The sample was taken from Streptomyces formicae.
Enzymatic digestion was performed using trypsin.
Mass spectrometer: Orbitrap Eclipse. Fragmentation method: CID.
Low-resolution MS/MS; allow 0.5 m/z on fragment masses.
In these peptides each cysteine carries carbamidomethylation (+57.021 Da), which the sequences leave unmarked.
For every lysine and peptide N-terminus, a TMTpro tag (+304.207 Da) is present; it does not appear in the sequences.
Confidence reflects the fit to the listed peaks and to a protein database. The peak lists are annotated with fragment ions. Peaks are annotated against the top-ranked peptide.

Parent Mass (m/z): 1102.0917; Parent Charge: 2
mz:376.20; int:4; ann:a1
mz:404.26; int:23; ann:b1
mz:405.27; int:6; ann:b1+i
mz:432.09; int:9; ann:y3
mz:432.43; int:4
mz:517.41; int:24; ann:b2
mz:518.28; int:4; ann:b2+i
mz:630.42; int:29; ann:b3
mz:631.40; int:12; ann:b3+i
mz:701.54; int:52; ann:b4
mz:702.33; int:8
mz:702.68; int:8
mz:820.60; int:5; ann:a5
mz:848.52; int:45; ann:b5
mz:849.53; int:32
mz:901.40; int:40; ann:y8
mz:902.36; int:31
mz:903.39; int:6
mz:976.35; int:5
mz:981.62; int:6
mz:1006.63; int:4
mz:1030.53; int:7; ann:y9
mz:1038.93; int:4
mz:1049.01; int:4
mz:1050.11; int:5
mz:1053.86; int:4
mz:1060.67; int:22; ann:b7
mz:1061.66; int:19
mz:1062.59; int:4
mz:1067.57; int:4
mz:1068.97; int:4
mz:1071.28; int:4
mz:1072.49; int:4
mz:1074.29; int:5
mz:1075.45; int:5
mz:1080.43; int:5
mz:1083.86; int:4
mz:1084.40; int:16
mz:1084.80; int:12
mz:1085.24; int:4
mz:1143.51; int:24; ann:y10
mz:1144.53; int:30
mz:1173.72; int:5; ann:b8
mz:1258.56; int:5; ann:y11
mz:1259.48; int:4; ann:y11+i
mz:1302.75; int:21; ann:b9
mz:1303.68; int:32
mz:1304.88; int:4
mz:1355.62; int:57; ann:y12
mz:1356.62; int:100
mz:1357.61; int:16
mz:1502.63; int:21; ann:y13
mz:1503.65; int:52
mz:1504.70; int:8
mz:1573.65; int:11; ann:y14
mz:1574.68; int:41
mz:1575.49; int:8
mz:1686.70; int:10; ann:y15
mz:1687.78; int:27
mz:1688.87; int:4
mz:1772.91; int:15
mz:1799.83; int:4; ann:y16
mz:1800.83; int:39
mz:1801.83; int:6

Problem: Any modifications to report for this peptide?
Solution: No modification to report.

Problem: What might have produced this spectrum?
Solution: VILAFPDLEPGTVDCPR, 99%

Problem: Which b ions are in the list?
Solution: b1, b2, b3, b4, b5, b7, b8 and b9.